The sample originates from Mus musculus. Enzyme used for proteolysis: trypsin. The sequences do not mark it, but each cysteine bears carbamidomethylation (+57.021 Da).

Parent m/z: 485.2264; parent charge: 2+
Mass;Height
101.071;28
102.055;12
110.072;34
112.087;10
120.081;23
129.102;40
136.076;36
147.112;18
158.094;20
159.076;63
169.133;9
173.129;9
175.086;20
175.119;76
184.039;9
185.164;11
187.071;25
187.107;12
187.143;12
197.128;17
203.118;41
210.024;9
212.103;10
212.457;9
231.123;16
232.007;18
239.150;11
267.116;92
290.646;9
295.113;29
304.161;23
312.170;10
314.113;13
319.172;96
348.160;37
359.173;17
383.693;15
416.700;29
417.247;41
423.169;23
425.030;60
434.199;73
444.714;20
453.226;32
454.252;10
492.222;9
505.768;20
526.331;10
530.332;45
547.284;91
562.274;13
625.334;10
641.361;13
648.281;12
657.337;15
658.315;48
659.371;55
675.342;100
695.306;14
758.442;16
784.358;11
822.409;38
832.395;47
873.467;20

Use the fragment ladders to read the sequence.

The precursor ion at m/z 485.2264 carries charge 2+, so its neutral mass is 968.438 Da.

Beginning at water plus a proton (19.018), read the y ions from the C-terminus:
y1 175.119: +156.101 = R
y3 319.172: +144.053 = a gap that may be G + S (this step gives no order)
y4 434.199: +115.027 = D
y5 547.284: +113.085 = L/I
y6 675.342: +128.058 = Q
y7 822.409: +147.067 = F
MH+ minus the last y ion: 147.04 = M(+15.99)

b-ion ladder, read starting at the N-terminus, from a single proton (1.007):
b2 295.113: +294.106 = a gap that may be F + M(+15.99), or M + Y (this step gives no order)
b3 423.169: +128.056 = Q

Together the steps give M(+15.99)FQLD{144.053}R, with each open stretch written as its mass. L = Leu or Ile.

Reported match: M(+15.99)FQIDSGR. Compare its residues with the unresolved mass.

144.053 Da is SG, whose residues add up to 144.053.
Total: 968.439 Da calculated, 968.438 Da from the precursor.

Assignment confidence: near certain
Labelled peaks: immonium Q at 101.071, immonium R-NH3 at 112.087, immonium F at 120.081, y1-NH3 at 158.094, y1 at 175.119, a2 at 267.116, b2 at 295.113, y3 at 319.172, b3-CH4SO at 359.173, b3 at 423.169, y4 at 434.199, parent-CH4SO++ at 453.226, y5 at 547.284, y6-H2O at 657.337, y6-NH3 at 658.315, y6 at 675.342, y7 at 822.409